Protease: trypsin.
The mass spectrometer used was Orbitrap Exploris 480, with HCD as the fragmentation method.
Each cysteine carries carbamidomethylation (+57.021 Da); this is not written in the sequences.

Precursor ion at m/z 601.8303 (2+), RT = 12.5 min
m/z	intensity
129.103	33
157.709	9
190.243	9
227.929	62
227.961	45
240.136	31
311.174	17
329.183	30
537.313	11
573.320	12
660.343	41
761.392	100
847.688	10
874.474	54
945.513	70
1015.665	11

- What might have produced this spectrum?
  EKALTSAAQQR, probability 0.99

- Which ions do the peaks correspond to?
  660.343 = y6; 761.392 = y7; 874.474 = y8; 945.513 = y9; 537.313 = y10 2+; 329.183 = b3; 240.136 = b2-H2O; 311.174 = b3-H2O

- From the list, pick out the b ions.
  b3.

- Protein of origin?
  Albumin (Alb, A0AAX6NVW4, Heterocephalus glaber), residues 225 to 235; it is shared, with other genes numbering 1.

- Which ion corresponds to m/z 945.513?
  mz=945.513; ion=y9; description=the last 9 residues (ALTSAAQQR), charge 1+